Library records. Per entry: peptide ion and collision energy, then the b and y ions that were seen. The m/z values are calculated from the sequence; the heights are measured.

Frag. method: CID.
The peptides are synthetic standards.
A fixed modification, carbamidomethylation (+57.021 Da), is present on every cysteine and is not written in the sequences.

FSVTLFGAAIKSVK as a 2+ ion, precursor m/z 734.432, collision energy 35
235.11 | 4 "b(2)"; 246.18 | 2 "y(2)"; 333.21 | 8 "y(3)"; 334.18 | 2 "b(3)"
387.25 | 2 "y(8) 2+"; 435.22 | 5 "b(4)"; 460.78 | 3 "y(9) 2+"; 461.31 | 10 "y(4)"
517.32 | 4 "y(10) 2+"; 548.31 | 6 "b(5)"; 567.85 | 21 "y(11) 2+"; 568.33 | 21 "b(11) 2+"
574.39 | 8 "y(5)"; 611.85 | 3 "b(12) 2+"; 617.38 | 23 "y(12) 2+"; 645.43 | 15 "y(6)"
660.90 | 18 "y(13) 2+"; 661.38 | 18 "b(13) 2+"; 695.38 | 5 "b(6)"; 716.47 | 39 "y(7)"
752.40 | 1 "b(7)"; 773.49 | 62 "y(8)"; 823.43 | 2 "b(8)"; 894.47 | 5 "b(9)"
920.56 | 100 "y(9)"; 1007.56 | 5 "b(10)"; 1033.64 | 24 "y(10)"; 1134.69 | 20 "y(11)"
1135.65 | 10 "b(11)"; 1222.68 | 4 "b(12)"; 1233.76 | 9 "y(12)"; 1320.79 | 7 "y(13)"
1321.75 | 18 "b(13)"

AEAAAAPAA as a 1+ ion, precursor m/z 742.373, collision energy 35
258.14 | 6 "y(3)"; 272.12 | 4 "b(3)"; 329.18 | 8 "y(4)"; 343.16 | 4 "b(4)"
400.22 | 2 "y(5)"; 414.20 | 4 "b(5)"; 471.26 | 1 "y(6)"; 485.24 | 100 "b(6)"
542.29 | 3 "y(7)"; 582.29 | 3 "b(7)"; 653.33 | 16 "b(8)"; 671.34 | 1 "y(8)"

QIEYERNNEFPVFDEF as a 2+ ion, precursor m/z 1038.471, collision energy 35
295.13 | 1 "y(2)"; 371.19 | 1 "b(3)"; 410.16 | 2 "y(3)"; 524.25 | 1 "b(8) 2+"
534.26 | 1 "b(4)"; 557.22 | 14 "y(4)"; 656.29 | 2 "y(5)"; 662.30 | 2 "b(10) 2+"
663.30 | 2 "b(5)"; 707.33 | 1 "y(11) 2+"; 710.83 | 2 "b(11) 2+"; 753.35 | 100 "y(6)"
760.36 | 8 "b(12) 2+"; 819.40 | 7 "b(6)"; 833.90 | 10 "b(13) 2+"; 853.38 | 3 "y(13) 2+"
891.41 | 11 "b(14) 2+"; 900.41 | 35 "y(7)"; 917.90 | 3 "y(14) 2+"; 933.44 | 6 "b(7)"
955.93 | 27 "b(15) 2+"; 974.44 | 7 "y(15) 2+"; 1029.46 | 17 "y(8)"; 1047.49 | 2 "b(8)"
1143.50 | 2 "y(9)"; 1176.53 | 26 "b(9)"; 1257.54 | 2 "y(10)"; 1323.60 | 97 "b(10)"
1413.64 | 5 "y(11)"; 1420.65 | 4 "b(11)"; 1519.72 | 22 "b(12)"; 1542.69 | 2 "y(12)"
1666.79 | 3 "b(13)"; 1705.75 | 1 "y(13)"; 1781.81 | 1 "b(14)"; 1834.79 | 3 "y(14)"

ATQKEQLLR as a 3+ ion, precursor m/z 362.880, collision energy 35
144.61 | 1 "y(2) 2+"; 173.09 | 23 "b(2)"; 175.12 | 5 "y(1)"; 201.15 | 2 "y(3) 2+"
215.13 | 1 "b(4) 2+"; 265.18 | 1 "y(4) 2+"; 279.65 | 1 "b(5) 2+"; 288.20 | 7 "y(2)"
301.15 | 2 "b(3)"; 329.70 | 1 "y(5) 2+"; 343.68 | 6 "b(6) 2+"; 393.75 | 17 "y(6) 2+"
400.22 | 3 "b(7) 2+"; 401.29 | 9 "y(3)"; 429.25 | 1 "b(4)"; 456.76 | 4 "b(8) 2+"
457.77 | 100 "y(7) 2+"; 508.30 | 17 "y(8) 2+"; 529.35 | 2 "y(4)"; 558.29 | 1 "b(5)"
658.39 | 1 "y(5)"; 686.35 | 1 "b(6)"; 786.48 | 1 "y(6)"; 799.43 | 1 "b(7)"

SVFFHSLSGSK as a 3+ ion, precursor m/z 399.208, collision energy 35
147.11 | 1 "y(1)"; 187.11 | 8 "b(2)"; 234.14 | 1 "y(2)"; 246.14 | 1 "y(5) 2+"
291.17 | 1 "y(3)"; 309.66 | 1 "b(5) 2+"; 334.18 | 1 "b(3)"; 353.17 | 1 "b(6) 2+"
358.19 | 2 "y(7) 2+"; 378.20 | 1 "y(4)"; 409.71 | 1 "b(7) 2+"; 431.72 | 3 "y(8) 2+"
453.23 | 1 "b(8) 2+"; 481.24 | 1 "b(4)"; 491.28 | 1 "y(5)"; 505.26 | 100 "y(9) 2+"
525.26 | 1 "b(10) 2+"; 554.79 | 1 "y(10) 2+"; 578.31 | 1 "y(6)"; 618.30 | 1 "b(5)"
705.34 | 1 "b(6)"; 715.37 | 1 "y(7)"; 818.42 | 1 "b(7)"; 862.44 | 1 "y(8)"

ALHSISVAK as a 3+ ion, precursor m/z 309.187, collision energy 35
147.11 | 3 "y(1)"; 159.11 | 4 "y(3) 2+"; 185.13 | 3 "b(2)"; 202.63 | 5 "y(4) 2+"
205.11 | 1 "b(4) 2+"; 218.15 | 7 "y(2)"; 259.17 | 1 "y(5) 2+"; 261.66 | 4 "b(5) 2+"
302.69 | 100 "y(6) 2+"; 305.17 | 1 "b(6) 2+"; 317.22 | 8 "y(3)"; 322.19 | 1 "b(3)"
354.71 | 1 "b(7) 2+"; 371.22 | 8 "y(7) 2+"; 390.22 | 3 "b(8) 2+"; 404.25 | 17 "y(4)"
409.22 | 1 "b(4)"; 427.76 | 10 "y(8) 2+"; 522.30 | 1 "b(5)"; 604.37 | 1 "y(6)"
609.34 | 1 "b(6)"

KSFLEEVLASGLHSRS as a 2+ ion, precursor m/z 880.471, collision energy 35
262.15 | 1 "y(2)"; 349.18 | 9 "y(3)"; 363.20 | 4 "b(3)"; 407.71 | 1 "y(8) 2+"
464.25 | 1 "y(9) 2+"; 476.29 | 5 "b(4)"; 486.24 | 21 "y(4)"; 509.28 | 2 "b(9) 2+"
578.31 | 4 "y(11) 2+"; 581.31 | 2 "b(11) 2+"; 599.33 | 11 "y(5)"; 605.33 | 13 "b(5)"
642.83 | 8 "y(12) 2+"; 656.35 | 45 "y(6)"; 699.37 | 6 "y(13) 2+"; 706.38 | 4 "b(13) 2+"
734.37 | 16 "b(6)"; 743.38 | 78 "y(7)"; 772.91 | 10 "y(14) 2+"; 814.42 | 100 "y(8)"
816.42 | 46 "y(15) 2+"; 827.95 | 67 "b(15) 2+"; 833.44 | 39 "b(7)"; 927.50 | 93 "y(9)"
946.52 | 37 "b(8)"; 1017.56 | 36 "b(9)"; 1026.57 | 43 "y(10)"; 1104.59 | 20 "b(10)"
1155.61 | 71 "y(11)"; 1161.61 | 6 "b(11)"; 1274.70 | 17 "b(12)"; 1284.65 | 36 "y(12)"
1397.74 | 17 "y(13)"; 1411.76 | 14 "b(13)"; 1498.79 | 3 "b(14)"; 1544.81 | 6 "y(14)"
1631.84 | 4 "y(15)"; 1654.89 | 1 "b(15)"